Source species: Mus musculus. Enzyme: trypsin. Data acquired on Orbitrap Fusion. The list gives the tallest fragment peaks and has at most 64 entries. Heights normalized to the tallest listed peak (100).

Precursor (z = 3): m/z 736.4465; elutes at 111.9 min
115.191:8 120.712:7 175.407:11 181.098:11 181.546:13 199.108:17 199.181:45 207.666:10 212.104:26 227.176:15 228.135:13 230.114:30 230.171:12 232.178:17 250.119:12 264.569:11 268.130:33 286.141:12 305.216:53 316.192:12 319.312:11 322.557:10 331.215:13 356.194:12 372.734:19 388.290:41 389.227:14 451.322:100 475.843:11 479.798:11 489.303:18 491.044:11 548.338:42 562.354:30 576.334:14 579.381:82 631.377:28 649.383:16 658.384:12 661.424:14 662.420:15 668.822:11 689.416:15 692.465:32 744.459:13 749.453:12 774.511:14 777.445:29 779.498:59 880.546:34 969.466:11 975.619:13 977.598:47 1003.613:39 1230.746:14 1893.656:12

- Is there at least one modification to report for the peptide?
  Yes, this peptide carries a TMTpro tag on K4 and a TMTpro tag on K14.

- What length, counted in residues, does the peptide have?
  The peptide is 14 residues long.

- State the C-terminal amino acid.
  Lysine (K).

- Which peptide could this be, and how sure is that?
  #1 IIDK(tmtpro)TQLNPTSLQK(tmtpro) (prob. 0.99)

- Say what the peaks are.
  181.098 is int(PT-H2O); 199.108 is int(PT); 199.181 is a2; 212.104 is int(NP); 227.176 is b2; 228.135 is int(LN); 230.114 is int(TQ); 268.130 is int(PTS-H2O); 286.141 is int(PTS); 305.216 is whole tag; 356.194 is int(QLN); 451.322 is y1; 489.303 is y6^2+; 548.338 is int(DK(tmtpro)); 562.354 is y2-NH3; 579.381 is y2; 631.377 is int(DK(tmtpro)T-H2O); 649.383 is int(DK(tmtpro)T); 658.384 is y9-NH3^2+; 661.424 is int(IDK(tmtpro)); 662.420 is int(K(tmtpro)TQ); 692.465 is y3; 774.511 is b4; 777.445 is int(DK(tmtpro)TQ); 779.498 is y4; 880.546 is y5; 975.619 is a6; 977.598 is y6; 1003.613 is b6; 1230.746 is b8

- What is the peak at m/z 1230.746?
  Identity of m/z 1230.746: b8 - the first 8 residues (IIDKTQLN), charge 1+.

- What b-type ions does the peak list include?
  b2, b4, b6 and b8.

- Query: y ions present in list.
  y1, y2, y3, y4, y5 and y6.

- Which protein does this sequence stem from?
  Serine/threonine-protein kinase MARK1 (Mark1, Q8VHJ5), residues 90 to 103 (shared; other genes: 2).